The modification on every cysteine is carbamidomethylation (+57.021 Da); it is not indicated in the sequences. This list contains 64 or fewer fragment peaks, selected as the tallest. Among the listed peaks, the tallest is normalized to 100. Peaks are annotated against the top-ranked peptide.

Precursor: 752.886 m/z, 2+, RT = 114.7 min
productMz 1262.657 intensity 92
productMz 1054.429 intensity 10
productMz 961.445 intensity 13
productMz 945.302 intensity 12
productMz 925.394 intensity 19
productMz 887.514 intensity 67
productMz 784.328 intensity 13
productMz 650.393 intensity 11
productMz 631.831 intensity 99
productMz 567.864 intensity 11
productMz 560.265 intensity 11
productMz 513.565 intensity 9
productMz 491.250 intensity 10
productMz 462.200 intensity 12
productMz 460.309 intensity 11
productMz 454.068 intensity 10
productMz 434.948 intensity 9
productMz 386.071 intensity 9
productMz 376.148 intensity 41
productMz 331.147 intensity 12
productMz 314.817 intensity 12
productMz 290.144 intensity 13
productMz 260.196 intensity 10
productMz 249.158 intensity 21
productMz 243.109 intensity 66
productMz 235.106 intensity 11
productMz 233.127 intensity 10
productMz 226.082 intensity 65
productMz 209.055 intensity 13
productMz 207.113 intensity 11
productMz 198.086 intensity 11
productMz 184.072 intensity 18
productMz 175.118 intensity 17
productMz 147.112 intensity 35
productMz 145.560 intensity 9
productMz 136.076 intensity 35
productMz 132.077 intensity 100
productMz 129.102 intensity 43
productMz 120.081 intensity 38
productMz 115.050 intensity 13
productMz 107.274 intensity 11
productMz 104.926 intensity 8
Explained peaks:
129.102 → y1-H2O
136.076 → Imm-Y
147.112 → y1
226.082 → b2-NH3
243.109 → b2
260.196 → y2
376.148 → int PYD
460.309 → y4
631.831 → y11²⁺
784.328 → b7-H2O
887.514 → y8
1262.657 → y11
Likeliest peptide: NQPYDPSKDSILK (prob. 90%)
Modified residues: none | Matched intensity: 55% | Cleavages seen: 5 of 12 | Protein: V-type proton ATPase subunit F (TRIADDRAFT_37267, B3RMB4) | Location: 104-116 | Measured neutral mass: 1503.757 Da

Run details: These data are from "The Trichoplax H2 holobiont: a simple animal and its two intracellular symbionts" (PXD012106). Organism(s): Trichoplax sp. H2. Conditions of this sample: material: whole animals. Digestion of the proteins employed trypsin. Recorded with HCD fragmentation (instrument: Q Exactive).